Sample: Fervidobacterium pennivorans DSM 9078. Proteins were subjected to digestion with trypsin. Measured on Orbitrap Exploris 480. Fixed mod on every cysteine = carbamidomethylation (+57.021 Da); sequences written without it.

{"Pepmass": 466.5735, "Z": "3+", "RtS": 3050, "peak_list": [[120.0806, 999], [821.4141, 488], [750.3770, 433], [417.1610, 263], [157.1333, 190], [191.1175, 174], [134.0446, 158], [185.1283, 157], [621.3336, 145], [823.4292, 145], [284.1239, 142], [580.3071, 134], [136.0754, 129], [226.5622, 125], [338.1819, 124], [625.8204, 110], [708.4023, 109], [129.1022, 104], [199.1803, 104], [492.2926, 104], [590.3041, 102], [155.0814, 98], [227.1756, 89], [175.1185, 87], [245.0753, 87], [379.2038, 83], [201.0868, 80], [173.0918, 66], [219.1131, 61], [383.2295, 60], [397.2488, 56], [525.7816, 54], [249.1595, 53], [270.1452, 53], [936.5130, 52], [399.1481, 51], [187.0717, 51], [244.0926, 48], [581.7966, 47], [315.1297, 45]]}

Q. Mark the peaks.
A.
- 120.0806: immonium F
- 136.0754: immonium Y
- 173.0918: internal AE-28
- 175.1185: y1
- 191.1175: a2
- 201.0868: internal AE
- 219.1131: b2
- 244.0926: internal EN
- 315.1297: internal AEN
- 338.1819: y2
- 525.7816: y8(2+)
- 580.3071: y4
- 590.3041: y9(2+)
- 625.8204: y10(2+)
- 708.4023: y5
- 823.4292: y6
- 936.5130: y7

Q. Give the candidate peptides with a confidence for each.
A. FAENLDKLEYR
P(correct): 0.99